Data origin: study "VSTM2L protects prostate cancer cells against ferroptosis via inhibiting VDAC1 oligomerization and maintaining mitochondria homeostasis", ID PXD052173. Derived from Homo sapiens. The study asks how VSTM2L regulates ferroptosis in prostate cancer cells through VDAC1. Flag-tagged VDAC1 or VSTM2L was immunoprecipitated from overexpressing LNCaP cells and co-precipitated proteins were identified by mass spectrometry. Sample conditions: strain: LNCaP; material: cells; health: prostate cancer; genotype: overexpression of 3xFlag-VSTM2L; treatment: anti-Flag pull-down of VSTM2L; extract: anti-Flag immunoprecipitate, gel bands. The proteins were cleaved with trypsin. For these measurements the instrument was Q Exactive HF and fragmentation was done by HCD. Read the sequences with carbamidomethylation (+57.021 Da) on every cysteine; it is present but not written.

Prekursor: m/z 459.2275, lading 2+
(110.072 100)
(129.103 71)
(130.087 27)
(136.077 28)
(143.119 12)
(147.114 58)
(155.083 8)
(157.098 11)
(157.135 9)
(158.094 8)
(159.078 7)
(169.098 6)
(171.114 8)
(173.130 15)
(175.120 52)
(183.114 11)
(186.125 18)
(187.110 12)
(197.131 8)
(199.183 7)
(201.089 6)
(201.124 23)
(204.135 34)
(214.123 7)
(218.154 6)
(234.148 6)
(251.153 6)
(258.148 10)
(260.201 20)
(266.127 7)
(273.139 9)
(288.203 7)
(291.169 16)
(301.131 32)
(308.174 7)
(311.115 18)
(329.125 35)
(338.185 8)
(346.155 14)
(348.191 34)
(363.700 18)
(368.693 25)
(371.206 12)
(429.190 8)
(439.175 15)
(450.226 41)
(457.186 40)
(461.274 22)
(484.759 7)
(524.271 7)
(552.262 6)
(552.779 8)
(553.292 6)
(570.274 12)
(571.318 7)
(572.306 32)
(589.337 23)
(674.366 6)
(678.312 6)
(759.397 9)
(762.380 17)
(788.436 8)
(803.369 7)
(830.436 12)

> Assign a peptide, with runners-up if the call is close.
[Formyl]-YHQIGSGK
Conf.: 0.90

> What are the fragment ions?
110.07 → imm(H)
129.10 → y1-H2O
130.09 → y1-NH3
136.08 → imm(Y)
143.12 → int IG-CO
147.11 → y1
171.11 → int IG
186.13 → y2-H2O
187.11 → y2-NH3
204.14 → y2
258.15 → int IGS
266.13 → int HQ
291.17 → y3
301.13 → a2
311.12 → b2-H2O
329.13 → b2
348.19 → y4
363.70 → y7++
429.19 → a3
439.18 → b3-H2O
450.23 → prec-H2O++
457.19 → b3
461.27 → y5
552.26 → b4-H2O
570.27 → b4
571.32 → y6-H2O
572.31 → y6-NH3
589.34 → y6